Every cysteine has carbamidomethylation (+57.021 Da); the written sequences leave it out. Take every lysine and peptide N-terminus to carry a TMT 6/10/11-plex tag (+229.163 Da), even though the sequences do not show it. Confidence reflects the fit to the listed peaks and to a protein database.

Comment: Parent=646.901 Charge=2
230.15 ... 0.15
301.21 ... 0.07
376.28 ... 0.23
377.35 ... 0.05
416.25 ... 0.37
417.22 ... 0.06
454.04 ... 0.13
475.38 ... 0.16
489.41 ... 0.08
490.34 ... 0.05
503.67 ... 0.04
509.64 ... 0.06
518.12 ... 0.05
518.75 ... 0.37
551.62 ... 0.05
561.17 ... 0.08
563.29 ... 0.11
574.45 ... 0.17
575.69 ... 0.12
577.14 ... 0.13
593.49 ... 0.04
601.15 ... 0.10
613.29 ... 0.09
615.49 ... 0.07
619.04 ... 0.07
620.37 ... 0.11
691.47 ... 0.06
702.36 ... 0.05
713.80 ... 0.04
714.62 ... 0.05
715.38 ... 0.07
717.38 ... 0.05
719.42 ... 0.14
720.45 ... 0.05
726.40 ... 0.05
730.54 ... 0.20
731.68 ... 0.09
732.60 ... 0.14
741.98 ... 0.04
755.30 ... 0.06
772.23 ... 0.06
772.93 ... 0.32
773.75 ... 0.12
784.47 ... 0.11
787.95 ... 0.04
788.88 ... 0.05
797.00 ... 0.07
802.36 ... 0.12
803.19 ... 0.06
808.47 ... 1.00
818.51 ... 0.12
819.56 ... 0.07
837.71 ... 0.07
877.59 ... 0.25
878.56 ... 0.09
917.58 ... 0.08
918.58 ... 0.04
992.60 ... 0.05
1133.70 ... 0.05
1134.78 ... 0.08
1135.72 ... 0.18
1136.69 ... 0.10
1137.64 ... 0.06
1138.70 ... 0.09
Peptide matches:
  ADFGVVVK, probability 0.99
Molecular formula: C55[13C]8H103N11[15N]2O15
Share of listed intensity explained: 35%
Bonds covered: 7 of 7
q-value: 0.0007
From protein: Heat shock protein 70 (PECAL_3P22320, A0A8J2WY61)
Protein's organism: Pelagomonas calceolata
Measured neutral mass: 1291.787 Da
Residues whose order the peaks leave open: none
Peak assignments:
416.25: b(2)
877.59: y(6)
376.28: y(1)
730.54: y(5)
574.45: y(3)
475.38: y(2)
719.42: b(5)
818.51: b(6)
563.29: b(3)
620.37: b(4)
878.56: y(6) M+1
731.68: y(5) M+1
917.58: b(7)
819.56: b(6) M+1
301.21: b(1)
417.22: b(2) M+1
691.47: a(5)
992.60: y(7)
720.45: b(5) M+1
377.35: y(1) M+1
918.58: b(7) M+1

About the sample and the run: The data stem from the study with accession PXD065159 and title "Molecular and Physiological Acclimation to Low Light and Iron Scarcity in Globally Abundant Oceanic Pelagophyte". Origin (species): Pelagomonas calceolata. Digestion was done with trypsin. Recorded with CID fragmentation (instrument: LTQ Orbitrap Velos). MS2 resolution: low (0.5 m/z tolerance).